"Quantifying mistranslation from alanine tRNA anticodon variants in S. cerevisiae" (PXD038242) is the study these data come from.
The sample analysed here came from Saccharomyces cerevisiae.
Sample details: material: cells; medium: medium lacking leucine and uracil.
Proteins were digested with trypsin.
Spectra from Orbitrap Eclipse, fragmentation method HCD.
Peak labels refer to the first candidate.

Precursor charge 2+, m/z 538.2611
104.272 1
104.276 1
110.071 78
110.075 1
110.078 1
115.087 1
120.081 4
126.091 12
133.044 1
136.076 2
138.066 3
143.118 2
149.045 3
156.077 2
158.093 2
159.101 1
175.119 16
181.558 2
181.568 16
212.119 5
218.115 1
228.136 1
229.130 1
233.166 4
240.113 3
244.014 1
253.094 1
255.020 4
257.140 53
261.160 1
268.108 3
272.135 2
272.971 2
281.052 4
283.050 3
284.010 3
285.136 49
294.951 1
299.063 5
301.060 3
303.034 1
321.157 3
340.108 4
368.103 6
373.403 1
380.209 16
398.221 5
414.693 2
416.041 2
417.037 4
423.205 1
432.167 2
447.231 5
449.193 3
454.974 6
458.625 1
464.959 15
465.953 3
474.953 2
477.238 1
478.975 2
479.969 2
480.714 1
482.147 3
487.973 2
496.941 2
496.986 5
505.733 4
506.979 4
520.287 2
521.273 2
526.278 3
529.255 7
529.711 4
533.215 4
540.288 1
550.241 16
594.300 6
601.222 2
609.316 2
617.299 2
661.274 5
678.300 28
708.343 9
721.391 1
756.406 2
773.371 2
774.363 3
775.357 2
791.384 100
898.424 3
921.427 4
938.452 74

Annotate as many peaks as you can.
175.119 y1 +R
449.193 y3 +C(cam)N
550.241 y4 +T
678.300 y5 +Q
791.384 y6 +L
938.452 y7 +F
285.136 b2 +HF
398.221 b3 +L
526.278 b4 +Q
158.093 y1-NH3
272.135 y2-NH3
432.167 y3-NH3
533.215 y4-NH3
661.274 y5-NH3
773.371 y6-H2O
774.363 y6-NH3
921.427 y7-NH3
380.209 b3-H2O
609.316 b5-H2O
257.140 a2
529.255 parent-H2O^2+
233.166 FL-CO internal
261.160 FL internal
110.071 immonium H
120.081 immonium F
133.044 immonium C(cam)

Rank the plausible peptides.
HFLQTC(cam)NR (99%)

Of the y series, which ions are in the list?
y1, y3, y4, y5, y6 and y7.

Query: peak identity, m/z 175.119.
At m/z 175.119: y1, corresponding to the last residue (R), charge 1+.